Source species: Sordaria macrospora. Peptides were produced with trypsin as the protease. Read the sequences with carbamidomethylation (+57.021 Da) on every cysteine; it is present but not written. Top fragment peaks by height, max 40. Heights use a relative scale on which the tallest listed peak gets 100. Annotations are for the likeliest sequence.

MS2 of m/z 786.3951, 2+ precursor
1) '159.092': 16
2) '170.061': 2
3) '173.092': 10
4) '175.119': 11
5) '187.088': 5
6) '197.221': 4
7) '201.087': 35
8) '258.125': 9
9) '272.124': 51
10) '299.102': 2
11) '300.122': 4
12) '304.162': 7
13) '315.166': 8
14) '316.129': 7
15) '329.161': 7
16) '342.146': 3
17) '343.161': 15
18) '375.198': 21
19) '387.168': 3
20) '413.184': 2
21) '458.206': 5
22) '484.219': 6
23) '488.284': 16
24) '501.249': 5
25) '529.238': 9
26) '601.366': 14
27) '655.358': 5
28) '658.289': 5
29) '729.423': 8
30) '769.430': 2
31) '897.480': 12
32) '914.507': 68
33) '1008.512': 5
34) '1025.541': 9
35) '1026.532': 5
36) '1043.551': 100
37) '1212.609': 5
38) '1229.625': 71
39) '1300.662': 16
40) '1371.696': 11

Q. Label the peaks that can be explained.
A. {"1043.551": "y9", "1229.625": "y10", "914.507": "y8", "272.124": "b3", "201.087": "b2", "375.198": "y3", "159.092": "Imm-W", "1300.662": "y11", "488.284": "y4", "343.161": "b4", "601.366": "y5", "897.480": "y8-NH3", "175.119": "y1", "1371.696": "y12", "173.092": "a2", "529.238": "b5", "1025.541": "y9-H2O", "258.125": "int AW", "729.423": "y6", "315.166": "a4", "304.162": "y2", "316.129": "int WE", "329.161": "int AAW", "458.206": "int EAAW", "501.249": "a5", "658.289": "b6", "1212.609": "y10-NH3", "387.168": "int AWE"}

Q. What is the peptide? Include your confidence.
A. AEAAWEQGQLLAER, probability 99%